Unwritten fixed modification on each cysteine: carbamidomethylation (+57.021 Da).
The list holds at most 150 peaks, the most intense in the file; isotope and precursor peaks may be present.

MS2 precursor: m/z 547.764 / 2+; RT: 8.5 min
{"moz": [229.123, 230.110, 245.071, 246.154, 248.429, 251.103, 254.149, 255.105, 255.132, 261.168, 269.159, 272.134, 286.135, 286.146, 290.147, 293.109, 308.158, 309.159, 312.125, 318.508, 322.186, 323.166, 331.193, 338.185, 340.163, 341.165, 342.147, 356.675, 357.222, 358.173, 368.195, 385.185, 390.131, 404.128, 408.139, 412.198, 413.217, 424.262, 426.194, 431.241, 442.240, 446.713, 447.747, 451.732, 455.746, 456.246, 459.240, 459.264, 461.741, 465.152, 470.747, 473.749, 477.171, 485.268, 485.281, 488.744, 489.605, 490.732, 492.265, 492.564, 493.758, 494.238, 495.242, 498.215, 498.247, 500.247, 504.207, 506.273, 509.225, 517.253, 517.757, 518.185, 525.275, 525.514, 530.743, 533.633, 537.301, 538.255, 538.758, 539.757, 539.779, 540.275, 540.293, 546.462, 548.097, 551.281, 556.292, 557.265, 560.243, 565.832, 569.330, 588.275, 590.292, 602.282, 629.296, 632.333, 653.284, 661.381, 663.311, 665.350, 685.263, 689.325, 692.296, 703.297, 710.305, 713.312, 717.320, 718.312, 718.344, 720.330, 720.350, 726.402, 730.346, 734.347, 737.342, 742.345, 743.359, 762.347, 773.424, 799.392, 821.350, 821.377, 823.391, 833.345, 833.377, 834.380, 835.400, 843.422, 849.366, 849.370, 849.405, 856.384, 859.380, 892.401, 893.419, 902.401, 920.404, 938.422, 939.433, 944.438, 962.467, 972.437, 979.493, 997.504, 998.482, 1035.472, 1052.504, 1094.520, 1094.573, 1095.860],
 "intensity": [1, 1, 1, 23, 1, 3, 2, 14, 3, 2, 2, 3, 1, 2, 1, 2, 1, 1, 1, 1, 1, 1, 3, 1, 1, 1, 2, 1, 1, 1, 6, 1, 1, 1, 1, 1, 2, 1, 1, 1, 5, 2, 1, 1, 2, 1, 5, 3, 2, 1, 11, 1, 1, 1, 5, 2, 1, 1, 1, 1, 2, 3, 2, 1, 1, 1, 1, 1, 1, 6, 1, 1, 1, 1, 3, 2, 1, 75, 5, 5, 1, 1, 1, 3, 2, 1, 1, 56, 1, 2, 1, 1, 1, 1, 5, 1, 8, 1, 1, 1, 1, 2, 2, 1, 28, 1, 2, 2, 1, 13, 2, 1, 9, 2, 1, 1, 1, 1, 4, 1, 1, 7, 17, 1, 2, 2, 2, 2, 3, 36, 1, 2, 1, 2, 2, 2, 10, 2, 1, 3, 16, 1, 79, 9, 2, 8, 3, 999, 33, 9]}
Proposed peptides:
* DRLGDYEAR, 0.99
Formula: C45H71N15O17; Share of listed intensity explained: 83%; Cleavages seen: 8 of 8; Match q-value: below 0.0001; From protein: Dipeptidyl aminopeptidase B (DAP2, P18962); Species: Saccharomyces cerevisiae; Order not shown by the fragments: none
Ions assigned: 246.154 is y2, 255.105 is b2-NH3, 272.134 is b2, 357.222 is a3, 358.173 is y3-NH3, 368.195 is b3-NH3, 408.139 is internal-DYE, 412.198 is y7²⁺, 442.240 is b4, 538.255 is y4, 557.265 is b5, 653.284 is y5, 692.296 is y6-H2O, 703.297 is b6-NH3, 710.305 is y6, 720.330 is b6, 821.377 is a7, 823.391 is y7, 849.370 is b7, 902.401 is b8-H2O, 920.404 is b8, 962.467 is y8-NH3, 979.493 is y8, 1094.520 is prec

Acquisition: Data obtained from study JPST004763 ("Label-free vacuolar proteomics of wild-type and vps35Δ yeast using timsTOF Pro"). Sample species: Saccharomyces cerevisiae. Peptides were produced with trypsin as the protease. Note that the instrument was timsTOF Pro.